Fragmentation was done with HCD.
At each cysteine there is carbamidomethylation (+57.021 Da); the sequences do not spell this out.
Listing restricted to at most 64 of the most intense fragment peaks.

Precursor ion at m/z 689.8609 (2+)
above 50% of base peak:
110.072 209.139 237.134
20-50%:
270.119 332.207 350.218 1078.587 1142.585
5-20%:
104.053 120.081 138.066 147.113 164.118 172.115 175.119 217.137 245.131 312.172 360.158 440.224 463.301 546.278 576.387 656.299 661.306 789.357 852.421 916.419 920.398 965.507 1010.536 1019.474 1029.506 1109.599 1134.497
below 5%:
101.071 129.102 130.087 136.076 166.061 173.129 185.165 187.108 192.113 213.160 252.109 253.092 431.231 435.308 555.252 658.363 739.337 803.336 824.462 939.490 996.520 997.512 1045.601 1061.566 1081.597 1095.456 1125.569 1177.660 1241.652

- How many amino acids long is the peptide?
  It has 12 residues.

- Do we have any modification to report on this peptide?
  Yes. Modification(s): oxidation on M6.

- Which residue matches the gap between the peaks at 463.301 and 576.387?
  Subtraction gives 113.086, which matches the residue mass of leucine or isoleucine (L/I) (113.084).

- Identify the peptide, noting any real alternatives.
  HVIILM[Oxidation]TDGLHN
Confidence: 99%

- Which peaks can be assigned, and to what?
  209.139 a2, 110.072 immonium H, 237.134 b2, 270.119 y2, 332.207 b3-H2O, 1142.585 y10, 1078.587 y10-CH4SO, 350.218 b3, 440.224 y4, 463.301 b4, 916.419 y8, 104.053 immonium M, 965.507 y9-CH4SO, 852.421 y8-CH4SO, 656.299 y6, 1029.506 y9, 1109.599 b10, 576.387 b5, 1045.601 b10-CH4SO, 252.109 y2-H2O, 996.520 b9, 1125.569 y10-NH3, 824.462 b7, 185.165 internal VI-CO, 739.337 y7-CH4SO, 1241.652 y11, 1177.660 y11-CH4SO, 253.092 y2-NH3, 803.336 y7, 213.160 internal VI, 435.308 a4, 939.490 b8, 555.252 y5

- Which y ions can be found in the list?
  y2, y4, y5, y6, y7, y8, y9, y10 and y11.